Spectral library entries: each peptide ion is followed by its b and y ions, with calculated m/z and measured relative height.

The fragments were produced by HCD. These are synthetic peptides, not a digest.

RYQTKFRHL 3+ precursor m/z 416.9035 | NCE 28
-----
572.3303=100 y4;
559.3043=32 b8++;
448.2303=28 b3;
549.2780=27 b4;
490.7749=22 b7++;
700.4253=17 y5;
320.1717=16 b2;
425.2619=14 y3;
132.1019=10 y1;
269.1608=9 y2;
801.4730=8 y6;
286.6688=7 y4++;
677.3729=7 b5;
350.7163=6 y5++;
546.8011=6 y8++;
401.2401=5 y6++;
224.6188=3 b3++;
412.7243=3 b6++;
275.1426=2 b4++;
824.4413=2 b6;
929.5316=2 y7;
465.2694=1 y7++
-----

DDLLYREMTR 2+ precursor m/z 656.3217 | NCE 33
-----
541.2948=100 y8++;
598.8082=43 y9++;
175.1190=17 y1;
344.1452=17 b3;
536.2497=9 y4;
231.0612=4 b2;
407.2071=4 y3;
1137.5245=4 b9
-----

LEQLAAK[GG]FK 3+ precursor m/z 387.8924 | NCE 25
-----
607.3562=100 y4;
371.1925=78 b3;
536.3191=60 y3;
294.1812=46 y2;
678.3933=46 y5;
484.2766=42 b4;
243.1339=29 b2;
147.1128=19 y1;
555.3137=14 b5;
791.4774=11 y6;
339.7003=7 y5++;
304.1818=6 y4++;
626.3508=6 b6;
396.2423=4 y6++
-----

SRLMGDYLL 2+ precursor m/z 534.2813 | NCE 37
-----
660.3134=100 b6;
823.3767=33 b7;
132.1019=14 y1;
245.1860=6 y2;
936.4608=5 b8;
244.1404=2 b2;
488.2650=2 b4;
545.2864=2 b5
-----

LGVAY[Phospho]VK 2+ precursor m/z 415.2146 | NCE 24
-----
716.3379=100 y6;
560.2480=68 y4;
659.3164=37 y5;
171.1128=23 b2;
330.1618=17 y5++;
489.2109=17 y3;
270.1812=7 b3;
246.1812=4 y2;
147.1128=3 y1;
341.2183=1 b4;
584.2480=1 b5
-----

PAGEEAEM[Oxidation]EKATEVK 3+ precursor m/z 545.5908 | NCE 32
-----
733.8376=100 y13++;
769.3561=91 y14++;
246.1812=76 y2;
147.1128=46 y1;
169.0972=45 b2;
547.3086=23 y5;
640.8055=22 y11++;
576.2843=21 y10++;
684.2835=15 b7;
476.2715=14 y4;
695.2956=14 b13++;
355.1612=13 b4;
226.1186=12 b3;
484.2038=12 b5;
555.2409=12 b6;
675.4036=12 y6;
804.4462=12 y7;
705.3268=9 y12++;
951.4816=9 y8;
960.3615=7 b9;
1080.5242=7 y9;
375.2238=5 y3;
540.7657=5 y9++;
1151.5613=5 y10;
580.2504=4 b11++;
630.7743=4 b12++;
831.3189=4 b8;
338.2054=2 y6++;
1280.6039=2 y11
-----

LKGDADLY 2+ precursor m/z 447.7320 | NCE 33
-----
182.0812=100 y1;
600.2988=59 b6;
242.1863=11 b2;
713.3828=11 b7;
485.2718=9 b5;
414.2347=8 b4;
295.1652=7 y2;
300.6530=3 b6++;
299.2078=2 b3;
781.3727=2 y7
-----

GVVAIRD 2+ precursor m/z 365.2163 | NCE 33
-----
474.2671=100 y4;
573.3355=100 y5;
403.2299=27 y3;
157.0972=22 b2;
290.1459=6 y2;
256.1656=4 b3
-----

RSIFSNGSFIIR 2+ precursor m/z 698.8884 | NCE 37
-----
175.1190=100 y1;
996.4897=49 b9;
1240.6685=37 y11;
849.4213=29 b8;
1040.5524=26 y9;
893.4839=25 y8;
1109.5739=24 b10;
1153.6365=21 y10;
1222.6578=18 b11;
288.2030=12 y2;
806.4519=11 y7;
692.4090=10 y6;
762.3893=8 b7;
504.2929=7 b4;
244.1404=6 b2;
381.6983=5 b7++;
591.3250=5 b5;
705.3679=5 b6;
425.2143=4 b8++;
548.3555=4 y4;
357.2245=3 b3;
401.2871=3 y3;
353.1876=2 b6++;
635.3875=2 y5
-----

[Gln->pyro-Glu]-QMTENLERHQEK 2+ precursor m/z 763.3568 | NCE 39
-----
985.4407=100 b8;
344.1275=90 b3;
147.1128=61 y1;
697.3740=57 y5;
1053.5436=54 y8;
826.4166=52 y6;
1122.4996=48 b9;
541.2729=40 y4;
939.5007=36 y7;
243.0798=34 b2;
700.2971=33 b6;
561.7535=25 b9++;
587.2130=23 b5;
1182.5862=23 y9;
1250.5582=22 b10;
690.3041=20 b11++;
404.2140=19 y3;
473.1701=19 b4;
276.1554=14 y2;
527.2755=14 y8++;
625.7828=14 b10++
-----

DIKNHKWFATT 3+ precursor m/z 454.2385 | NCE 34
-----
120.0655=100 y1;
570.8011=23 b9++;
221.1132=19 y2;
535.2825=9 b8++;
608.3151=9 b5;
229.1183=8 b2;
621.3250=8 b10++;
368.7086=6 b6++;
461.7483=6 b7++;
471.2562=5 b4;
566.7985=3 y9++;
736.4100=3 b6;
304.6612=2 b5++;
753.3930=2 y6;
922.4894=2 b7;
357.2133=1 b3
-----